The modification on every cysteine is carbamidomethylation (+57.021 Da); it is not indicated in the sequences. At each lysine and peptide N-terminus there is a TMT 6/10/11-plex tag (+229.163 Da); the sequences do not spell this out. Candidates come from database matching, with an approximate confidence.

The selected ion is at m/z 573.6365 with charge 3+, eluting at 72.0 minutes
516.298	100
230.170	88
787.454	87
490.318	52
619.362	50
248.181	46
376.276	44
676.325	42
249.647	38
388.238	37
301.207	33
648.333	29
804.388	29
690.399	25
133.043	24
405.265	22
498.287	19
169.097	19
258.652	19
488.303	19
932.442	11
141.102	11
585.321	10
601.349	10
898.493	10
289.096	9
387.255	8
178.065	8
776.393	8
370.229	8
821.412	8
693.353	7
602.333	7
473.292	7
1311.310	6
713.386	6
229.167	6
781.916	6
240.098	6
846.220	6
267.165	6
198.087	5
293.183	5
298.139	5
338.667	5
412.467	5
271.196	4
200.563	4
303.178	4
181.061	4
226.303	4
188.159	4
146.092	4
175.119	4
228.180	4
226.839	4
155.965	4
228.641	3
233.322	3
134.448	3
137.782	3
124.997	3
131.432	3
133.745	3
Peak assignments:
516.298 → b3
230.170 → cleaved tag
787.454 → y5
490.318 → y2
619.362 → y3
376.276 → y1
676.325 → b4
388.238 → b2
301.207 → b1
648.333 → a4
804.388 → b5
690.399 → y4
133.043 → immonium C(cam)
498.287 → b3-H2O
169.097 → internal PA
488.303 → a3
932.442 → b6
141.102 → internal PA-CO
601.349 → y3-H2O
289.096 → internal QC
776.393 → a5
370.229 → b2-H2O
602.333 → y3-NH3
473.292 → y2-NH3
298.139 → internal PAE
ID: ASQCQQPAENK - 99%
Precursor mass error: +3.1 ppm | Taxon: Homo sapiens | Precursor neutral mass: 1717.888 Da | Cleavage: one end was not made by the enzyme | Stretches of unproven order: none

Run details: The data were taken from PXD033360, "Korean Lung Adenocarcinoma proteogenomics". Sample organism: Homo sapiens. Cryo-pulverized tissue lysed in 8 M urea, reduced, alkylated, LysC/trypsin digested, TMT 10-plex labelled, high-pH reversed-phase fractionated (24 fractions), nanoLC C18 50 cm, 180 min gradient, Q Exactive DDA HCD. Sample conditions: material: lung tissue; clinical group: never-smoker lung adenocarcinoma without EGFR or ALK alteration; extract: tryptic peptides, high-pH reversed-phase fraction, global proteome; fraction: 3. The protein sample was treated with trypsin for digestion. Peptides were fragmented with HCD and the spectra were recorded on Q Exactive.